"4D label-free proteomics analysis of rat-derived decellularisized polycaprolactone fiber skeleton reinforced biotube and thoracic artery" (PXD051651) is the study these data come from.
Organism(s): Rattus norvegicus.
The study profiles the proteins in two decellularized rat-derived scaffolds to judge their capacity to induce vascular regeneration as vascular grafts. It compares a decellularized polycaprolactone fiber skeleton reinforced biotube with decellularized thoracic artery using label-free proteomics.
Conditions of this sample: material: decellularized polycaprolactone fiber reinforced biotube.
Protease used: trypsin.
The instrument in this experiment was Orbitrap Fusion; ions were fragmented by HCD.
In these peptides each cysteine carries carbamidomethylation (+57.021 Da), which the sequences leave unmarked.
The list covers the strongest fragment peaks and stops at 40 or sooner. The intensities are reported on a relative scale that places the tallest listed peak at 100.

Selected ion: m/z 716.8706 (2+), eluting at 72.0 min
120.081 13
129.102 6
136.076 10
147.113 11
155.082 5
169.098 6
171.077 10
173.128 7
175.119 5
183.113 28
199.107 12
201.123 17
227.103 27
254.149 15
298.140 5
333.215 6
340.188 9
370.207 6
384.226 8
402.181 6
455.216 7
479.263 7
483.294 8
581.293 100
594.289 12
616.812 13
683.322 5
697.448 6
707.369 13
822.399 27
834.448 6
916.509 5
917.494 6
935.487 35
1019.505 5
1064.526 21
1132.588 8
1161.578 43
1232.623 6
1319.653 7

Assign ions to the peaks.
120.081 [imm F], 129.102 [y1-H2O], 147.113 [y1], 169.098 [int(AP)], 173.128 [a2], 183.113 [b2-H2O], 199.107 [int(PE-CO)], 201.123 [b2], 227.103 [int(PE)], 254.149 [b3-H2O], 298.140 [int(APE)], 340.188 [int(PEL)], 455.216 [int(PELD)], 479.263 [y4], 581.293 [y10++], 594.289 [y5], 616.812 [y11++], 683.322 [int(PELDID)], 707.369 [y6], 822.399 [y7], 935.487 [y8], 1064.526 [y9], 1161.578 [y10], 1232.623 [y11], 1319.653 [y12]

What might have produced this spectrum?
{"LSAPELDIDANFK": "confident"}